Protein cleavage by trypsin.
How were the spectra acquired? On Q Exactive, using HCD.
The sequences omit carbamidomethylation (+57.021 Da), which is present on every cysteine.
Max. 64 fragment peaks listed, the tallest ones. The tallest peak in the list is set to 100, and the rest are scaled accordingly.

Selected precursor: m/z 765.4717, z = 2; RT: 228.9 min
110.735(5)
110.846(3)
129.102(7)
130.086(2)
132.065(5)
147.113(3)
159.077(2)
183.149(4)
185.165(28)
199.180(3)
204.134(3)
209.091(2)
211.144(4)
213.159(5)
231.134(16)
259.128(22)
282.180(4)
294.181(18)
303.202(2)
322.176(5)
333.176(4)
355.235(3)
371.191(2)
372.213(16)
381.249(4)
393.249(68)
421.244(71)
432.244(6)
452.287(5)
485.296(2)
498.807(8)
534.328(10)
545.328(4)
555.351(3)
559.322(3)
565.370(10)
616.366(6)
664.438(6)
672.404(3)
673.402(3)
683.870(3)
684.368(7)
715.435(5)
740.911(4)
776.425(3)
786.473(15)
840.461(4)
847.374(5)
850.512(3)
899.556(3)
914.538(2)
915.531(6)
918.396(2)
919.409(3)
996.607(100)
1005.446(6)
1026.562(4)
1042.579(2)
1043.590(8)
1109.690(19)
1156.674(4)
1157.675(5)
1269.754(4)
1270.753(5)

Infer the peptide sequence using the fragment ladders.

Neutral mass 1528.929 Da (precursor m/z 765.4717, 2+).

y ladder from the C-terminus, baseline water + proton = 19.018:
y1 147.113: +128.095 = K
y 333.176: +186.063 = a gap that fits W, or A + D, or E + G (order open)
y 432.244: +99.068 = V
y 545.328: +113.084 = L/I
y 616.366: +71.038 = A
y 715.435: +99.069 = V
y 786.473: +71.038 = A
y 899.556: +113.083 = L/I
y 996.607: +97.051 = P
y 1109.690: +113.083 = L/I
How far from the last y ion to MH+? 420.25 = a gap, not read here

b ladder (N-terminus first), start = proton (1.007):
b2 209.091: +208.084 = a gap that fits A + H (order open)
b3 322.176: +113.085 = L/I
b4 421.244: +99.068 = V
b5 534.328: +113.084 = L/I

Result: [gap 208.084]LVLPLAVALV[gap 186.063]K, incomplete where a mass is shown. Mass does not tell L from I, so L stands for either.

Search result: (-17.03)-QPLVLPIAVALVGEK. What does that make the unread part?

- (-17.03)-QP: calculated 208.085, observed 208.084
- GE: calculated 186.064, observed 186.063
The peptide's calculated mass is 1528.923 Da.

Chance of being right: 99%
Peak labels:
m/z 129.102: y1-H2O
m/z 130.086: y1-NH3
m/z 147.113: y1
m/z 183.149: internal-PL-CO
m/z 185.165: internal-LV-CO
m/z 209.091: b2
m/z 211.144: internal-PL
m/z 213.159: internal-LV
m/z 259.128: y2-NH3
m/z 282.180: internal-PIA
m/z 294.181: a3
m/z 322.176: b3
m/z 333.176: y3
m/z 355.235: internal-IAVA
m/z 381.249: internal-PIAV
m/z 393.249: a4
m/z 421.244: b4
m/z 432.244: y4
m/z 452.287: internal-PIAVA
m/z 498.807: y10^2
m/z 534.328: b5
m/z 545.328: y5
m/z 555.351: y11^2
m/z 565.370: internal-PIAVAL
m/z 616.366: y6
m/z 715.435: y7
m/z 786.473: y8
m/z 899.556: y9
m/z 996.607: y10
m/z 1109.690: y11